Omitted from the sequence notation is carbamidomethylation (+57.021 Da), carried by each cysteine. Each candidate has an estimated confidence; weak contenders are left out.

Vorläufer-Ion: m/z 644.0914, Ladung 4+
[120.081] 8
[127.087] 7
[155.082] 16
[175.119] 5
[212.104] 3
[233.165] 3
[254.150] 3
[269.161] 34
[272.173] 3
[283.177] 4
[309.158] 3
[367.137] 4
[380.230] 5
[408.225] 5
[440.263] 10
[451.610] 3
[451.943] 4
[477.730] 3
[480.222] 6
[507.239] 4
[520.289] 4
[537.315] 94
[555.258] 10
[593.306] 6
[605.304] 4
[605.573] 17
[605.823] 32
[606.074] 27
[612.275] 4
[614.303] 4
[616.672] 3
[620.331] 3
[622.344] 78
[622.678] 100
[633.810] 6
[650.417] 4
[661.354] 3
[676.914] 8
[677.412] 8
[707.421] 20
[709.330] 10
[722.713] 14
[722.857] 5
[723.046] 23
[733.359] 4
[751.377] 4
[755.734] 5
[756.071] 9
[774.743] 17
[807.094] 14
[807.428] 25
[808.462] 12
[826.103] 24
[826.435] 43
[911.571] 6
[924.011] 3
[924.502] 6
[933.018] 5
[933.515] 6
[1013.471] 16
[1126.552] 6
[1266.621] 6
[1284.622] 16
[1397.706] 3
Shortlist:
1) PGPGVWDPNWDRREPLSLINVR	90%
Mods: none
Calculated mass: 2572.3299 Da
Error: +2.6 ppm
Matched intensity: 64%
Backbone bonds with an ion: 9 of 21
Protein: Serine/threonine-protein phosphatase PGAM5, mitochondrial (PGAM5, Q96HS1)
Residues: 53-74
Observed mass: 2572.336 Da
Labelled peaks:
ion	m/z
a2	127.09
b2	155.08
y1	175.12
internal GPG	212.10
internal PGV	254.15
b4	309.16
a5	380.23
b5	408.23
y11+++	451.61
y11+++ isotope	451.94
internal PGVWD	555.26
y20++++	605.57
y20++++ isotope	605.82
y20++++ 2nd isotope	606.07
y15+++	622.34
y15+++ isotope	622.68
y11++	676.91
y11++ isotope	677.41
b7	709.33
y17+++	722.71
y17+++ isotope	723.05
y18+++	755.73
y18+++ isotope	756.07
y19+++	774.74
y20+++	807.09
y20+++ isotope	807.43
y21+++	826.10
y21+++ isotope	826.44
y8	911.57
y15-H2O++	924.01
y15-NH3++	924.50
y15++	933.02
y15++ isotope	933.52

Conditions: The sample under study is from Homo sapiens. Enzymatic digestion was performed using trypsin. Fragmented by HCD.